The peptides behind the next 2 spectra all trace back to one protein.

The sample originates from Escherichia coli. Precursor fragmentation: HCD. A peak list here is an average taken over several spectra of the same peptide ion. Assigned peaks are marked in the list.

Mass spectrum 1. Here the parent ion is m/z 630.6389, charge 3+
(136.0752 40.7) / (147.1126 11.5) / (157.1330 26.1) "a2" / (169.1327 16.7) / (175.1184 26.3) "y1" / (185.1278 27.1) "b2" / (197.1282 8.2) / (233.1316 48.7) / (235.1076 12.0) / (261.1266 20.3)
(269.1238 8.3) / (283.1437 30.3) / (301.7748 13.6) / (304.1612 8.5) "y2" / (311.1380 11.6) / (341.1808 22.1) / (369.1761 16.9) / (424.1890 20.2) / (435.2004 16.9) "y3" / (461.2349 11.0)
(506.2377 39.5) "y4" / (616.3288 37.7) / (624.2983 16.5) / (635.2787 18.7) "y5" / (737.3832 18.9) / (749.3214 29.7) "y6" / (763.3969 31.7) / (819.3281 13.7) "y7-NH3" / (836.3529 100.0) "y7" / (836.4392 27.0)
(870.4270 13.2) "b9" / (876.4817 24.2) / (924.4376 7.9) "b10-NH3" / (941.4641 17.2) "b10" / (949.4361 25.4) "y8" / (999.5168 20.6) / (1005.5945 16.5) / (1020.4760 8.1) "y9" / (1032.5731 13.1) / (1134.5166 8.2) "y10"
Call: LAAGLNSENALSNEAMER (prob. 99%)

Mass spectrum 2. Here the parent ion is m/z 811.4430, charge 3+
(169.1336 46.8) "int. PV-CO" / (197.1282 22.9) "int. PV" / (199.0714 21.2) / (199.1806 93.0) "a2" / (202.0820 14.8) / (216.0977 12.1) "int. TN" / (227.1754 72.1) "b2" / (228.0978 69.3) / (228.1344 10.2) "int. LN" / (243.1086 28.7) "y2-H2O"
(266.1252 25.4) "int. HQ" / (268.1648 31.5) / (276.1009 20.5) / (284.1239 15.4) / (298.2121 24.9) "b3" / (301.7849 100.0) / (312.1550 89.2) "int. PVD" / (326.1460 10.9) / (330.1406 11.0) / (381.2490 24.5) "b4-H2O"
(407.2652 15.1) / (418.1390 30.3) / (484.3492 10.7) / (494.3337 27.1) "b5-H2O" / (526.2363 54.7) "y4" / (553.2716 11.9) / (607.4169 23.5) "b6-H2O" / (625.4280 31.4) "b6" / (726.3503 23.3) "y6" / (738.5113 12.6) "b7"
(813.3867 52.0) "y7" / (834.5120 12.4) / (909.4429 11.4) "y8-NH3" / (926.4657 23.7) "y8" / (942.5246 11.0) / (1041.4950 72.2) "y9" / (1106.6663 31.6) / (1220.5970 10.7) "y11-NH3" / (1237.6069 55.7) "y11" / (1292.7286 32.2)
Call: LLATLLLNQTNPVDLSSLHQQN (prob. 99%)

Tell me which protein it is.
Guanosine-5'-triphosphate,3'-diphosphate pyrophosphatase (gppA, P25552).

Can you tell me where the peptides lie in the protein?
LAAGLNSENALSNEAMER (42-59), LLATLLLNQTNPVDLSSLHQQN (396-417).

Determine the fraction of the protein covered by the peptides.
8% (40 of 494 residues).